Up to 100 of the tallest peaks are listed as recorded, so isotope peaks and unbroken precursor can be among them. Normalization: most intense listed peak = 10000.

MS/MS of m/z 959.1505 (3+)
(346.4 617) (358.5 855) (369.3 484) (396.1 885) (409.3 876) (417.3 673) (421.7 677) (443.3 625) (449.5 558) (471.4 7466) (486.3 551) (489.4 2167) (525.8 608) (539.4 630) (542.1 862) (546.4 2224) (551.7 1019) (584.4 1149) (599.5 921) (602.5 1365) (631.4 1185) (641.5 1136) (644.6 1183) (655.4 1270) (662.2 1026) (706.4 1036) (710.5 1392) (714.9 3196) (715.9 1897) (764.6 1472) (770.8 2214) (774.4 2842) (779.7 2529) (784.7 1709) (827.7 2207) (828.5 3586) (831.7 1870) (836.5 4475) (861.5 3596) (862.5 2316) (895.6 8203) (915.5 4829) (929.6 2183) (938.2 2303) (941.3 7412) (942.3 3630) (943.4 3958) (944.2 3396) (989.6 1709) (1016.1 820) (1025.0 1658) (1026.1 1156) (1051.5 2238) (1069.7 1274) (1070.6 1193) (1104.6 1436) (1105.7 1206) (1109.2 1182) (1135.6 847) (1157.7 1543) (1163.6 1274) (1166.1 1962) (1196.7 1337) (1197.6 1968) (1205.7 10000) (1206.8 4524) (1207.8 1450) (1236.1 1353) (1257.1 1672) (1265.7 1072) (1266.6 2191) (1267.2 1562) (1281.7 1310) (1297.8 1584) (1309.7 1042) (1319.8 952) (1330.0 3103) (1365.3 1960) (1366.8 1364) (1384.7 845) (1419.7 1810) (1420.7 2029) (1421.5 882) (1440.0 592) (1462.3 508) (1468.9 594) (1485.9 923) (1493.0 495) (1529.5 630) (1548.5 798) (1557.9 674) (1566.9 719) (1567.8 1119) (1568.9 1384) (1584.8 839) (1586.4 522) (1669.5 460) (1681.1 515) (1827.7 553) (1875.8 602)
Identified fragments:
346.4: y3 +QAK
417.3: y4 +A
546.4: y5 +E
774.4: y7 +LD
861.5: y8 +S
989.6: y9 +Q
1104.6: y10 +D
1205.7: y11 +T
1419.7: y13 +TI
710.5: y13²⁺
1566.9: y14 +M[+15.9949]
1025.0: y18²⁺
1281.7: y23²⁺
599.5: b6
1196.7: b11
1309.7: b12 +I
655.4: b12²⁺
1557.9: b14 +M[+15.9949]T
779.7: b14²⁺
1051.5: b19²⁺
1265.7: b23²⁺
1330.0: b24²⁺ +Q
1365.3: b25²⁺ +A
895.6: y16-H2O²⁺
1016.1: y18-H2O²⁺
862.5: y8 13C
1105.7: y10 13C
1206.8: y11 13C
Potential peptides:
- GKQDIGDILQQIM[+15.9949]TITDQSLDEAQAK: 0.99
Modifications: oxidation on M13 | Theoretical neutral mass: 2874.4281 Da | Error: +0.6 ppm | Intensity explained: 35% | Species: Homo sapiens | Observed mass: 2874.430 Da | Order taken from the database: G1-Q3, D4-G6, D7-I8, L9-Q11, L20-D21

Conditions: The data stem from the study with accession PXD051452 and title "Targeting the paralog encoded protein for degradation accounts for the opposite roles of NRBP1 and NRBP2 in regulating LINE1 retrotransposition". The sample under study is from Homo sapiens. Proteolysis: trypsin. MS2 resolution: low (0.5 m/z tolerance).